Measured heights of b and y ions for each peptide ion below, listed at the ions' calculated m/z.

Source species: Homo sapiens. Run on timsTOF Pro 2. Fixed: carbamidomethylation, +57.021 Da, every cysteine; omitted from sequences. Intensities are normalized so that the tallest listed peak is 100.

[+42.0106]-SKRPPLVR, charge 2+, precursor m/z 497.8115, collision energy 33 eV
274.187	30	y2
387.271	33	y3
484.324	100	y4
511.299	52	b4
581.377	16	y5
721.436	51	b6
737.478	44	y6
820.504	39	b7

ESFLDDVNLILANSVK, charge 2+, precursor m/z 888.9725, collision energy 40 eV
364.150	100	b3
447.256	55	y4
518.293	52	y5
592.261	43	b5
631.377	48	y6
707.288	56	b6
744.461	52	y7
806.357	48	b7
857.545	37	y8
920.400	79	b8
971.588	38	y9
1033.484	54	b9
1070.657	58	y10
1146.568	39	b10
1185.684	71	y11
1300.711	15	y12
1413.795	9	y13

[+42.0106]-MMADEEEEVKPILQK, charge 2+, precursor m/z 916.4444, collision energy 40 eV
275.171	100	y2
305.099	89	b2
376.136	24	b3
491.163	38	b4
501.340	51	y4
598.392	76	y5
620.205	18	b5
726.487	50	y6
749.248	25	b6
878.291	53	b7
954.598	36	y8
1007.333	19	b8
1106.402	68	b9
1456.753	31	y12
1557.718	57	b13

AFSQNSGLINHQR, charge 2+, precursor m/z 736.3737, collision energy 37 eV
303.178	76	y2
440.236	58	y3
548.246	30	b5
554.279	100	y4
635.278	34	b6
667.363	46	y5
692.300	47	b7
780.448	38	y6
805.384	26	b8
837.469	81	y7
918.468	27	b9
924.501	39	y8
1038.544	48	y9
1166.603	57	y10
1253.635	23	y11
1297.628	17	b12
1400.703	43	y12

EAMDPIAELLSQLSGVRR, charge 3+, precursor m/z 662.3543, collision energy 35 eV
564.846	44	y10 2+
629.367	91	y11 2+
664.886	44	y12 2+
721.428	75	y13 2+
769.954	100	y14 2+
827.468	63	y15 2+
892.988	26	y16 2+
928.507	68	y17 2+

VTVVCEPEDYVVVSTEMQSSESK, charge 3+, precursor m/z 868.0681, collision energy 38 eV
234.145	25	y2
300.192	73	b3
363.187	42	y3
399.260	50	b4
450.219	32	y4
513.724	59	y9 2+
537.251	89	y5
559.291	34	b5
606.774	47	y11 2+
665.310	54	y6
688.333	57	b6
785.386	46	b7
796.351	53	y7
925.393	94	y8
1026.441	100	y9
1029.456	48	b9
1113.473	75	y10
1192.519	30	b10
1201.541	58	y21 2+
1212.541	21	y11
1291.588	29	b11
1311.610	70	y12
1390.656	7	b12
1410.678	18	y13

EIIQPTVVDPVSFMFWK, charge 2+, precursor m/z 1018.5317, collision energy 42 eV
243.134	42	b2
356.218	48	b3
480.261	50	y3
484.277	100	b4
611.301	56	y4
758.369	43	y5
781.445	31	b7
845.401	44	y6
880.514	38	b8
944.470	52	y7
995.541	44	b9
1041.523	28	y8
1156.550	60	y9
1255.618	35	y10
1354.686	7	y11
1552.787	8	y13

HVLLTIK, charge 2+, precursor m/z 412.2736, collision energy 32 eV
237.135	47	b2
260.197	70	y2
350.219	73	b3
463.303	100	b4
474.329	57	y4
564.350	53	b5
587.413	48	y5

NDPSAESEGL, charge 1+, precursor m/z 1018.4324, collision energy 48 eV
318.166	28	y3
485.199	56	b5
534.241	15	y5
605.278	34	y6
614.242	45	b6
692.310	36	y7
701.274	51	b7
789.362	100	y8
830.316	21	b8
887.338	41	b9
904.389	17	y9

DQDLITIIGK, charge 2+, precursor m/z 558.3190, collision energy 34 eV
204.134	62	y2
244.093	41	b2
317.218	100	y3
359.120	48	b3
430.302	70	y4
472.204	37	b4
531.350	56	y5
644.434	69	y6
757.518	49	y7
872.545	60	y8

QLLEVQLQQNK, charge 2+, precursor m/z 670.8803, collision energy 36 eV
355.234	90	b3
484.277	89	b4
517.273	36	y4
583.345	36	b5
758.416	92	y6
857.484	61	y7
986.527	100	y8
1099.611	36	y9

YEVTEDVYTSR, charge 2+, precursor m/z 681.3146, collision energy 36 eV
293.113	42	b2
363.199	28	y3
392.182	54	b3
526.262	50	y4
622.272	21	b5
625.330	100	y5
737.299	32	b6
740.357	35	y6
869.400	36	y7
970.448	75	y8
1069.516	50	y9
1198.559	26	y10

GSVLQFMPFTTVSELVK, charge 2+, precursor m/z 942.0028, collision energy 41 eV
357.213	77	b4
485.272	95	b5
488.308	85	y4
575.340	100	y5
632.340	37	b6
674.408	66	y6
763.381	60	b7
1023.572	76	y9
1120.625	65	y10
1251.665	73	y11
1398.734	82	y12